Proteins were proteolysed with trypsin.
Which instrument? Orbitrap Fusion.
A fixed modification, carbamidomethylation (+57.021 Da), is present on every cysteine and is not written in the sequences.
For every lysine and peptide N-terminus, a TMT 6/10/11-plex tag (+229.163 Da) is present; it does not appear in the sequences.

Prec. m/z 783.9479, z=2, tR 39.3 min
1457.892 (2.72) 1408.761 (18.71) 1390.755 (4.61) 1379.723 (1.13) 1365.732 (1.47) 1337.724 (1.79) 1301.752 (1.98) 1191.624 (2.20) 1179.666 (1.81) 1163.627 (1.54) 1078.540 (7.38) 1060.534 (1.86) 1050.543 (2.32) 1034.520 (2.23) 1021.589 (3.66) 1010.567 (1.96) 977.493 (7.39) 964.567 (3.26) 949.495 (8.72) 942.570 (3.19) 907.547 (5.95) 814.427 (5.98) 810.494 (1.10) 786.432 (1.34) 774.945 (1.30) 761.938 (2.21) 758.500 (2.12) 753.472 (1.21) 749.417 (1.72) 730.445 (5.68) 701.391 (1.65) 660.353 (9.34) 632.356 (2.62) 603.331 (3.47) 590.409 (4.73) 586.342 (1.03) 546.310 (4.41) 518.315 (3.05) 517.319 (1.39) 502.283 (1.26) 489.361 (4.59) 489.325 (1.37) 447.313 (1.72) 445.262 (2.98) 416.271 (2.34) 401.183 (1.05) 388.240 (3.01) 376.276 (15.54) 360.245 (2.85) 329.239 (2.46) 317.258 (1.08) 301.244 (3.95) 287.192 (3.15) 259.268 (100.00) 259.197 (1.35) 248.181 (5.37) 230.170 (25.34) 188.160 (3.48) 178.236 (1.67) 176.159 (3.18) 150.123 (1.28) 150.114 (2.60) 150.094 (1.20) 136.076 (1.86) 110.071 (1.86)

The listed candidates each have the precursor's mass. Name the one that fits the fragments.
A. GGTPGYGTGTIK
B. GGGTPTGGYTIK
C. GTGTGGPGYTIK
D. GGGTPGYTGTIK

GTGTGGPGYTIK, option C. Series b and y, matched ions: 8 for A, 11 for B, 19 for C and 8 for D.

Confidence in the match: 99%
Ions assigned: imm. Y (136.076), cleaved tag (230.170), a1 (259.197), b1 (287.192), a2 (360.245), y1 (376.276), b2 (388.240), b3 (445.262), y2 (489.361), a4 (518.315), b4 (546.310), y3 (590.409), b5 (603.331), a6 (632.356), b6 (660.353), y4 (753.472), precursor-18^2+ (774.945), a8 (786.432), y5 (810.494), b8 (814.427), y6 (907.547), a9 (949.495), y7 (964.567), b9 (977.493), y8 (1021.589), a10 (1050.543), b10-18 (1060.534), b10 (1078.540), a11 (1163.627), y10 (1179.666), b11 (1191.624)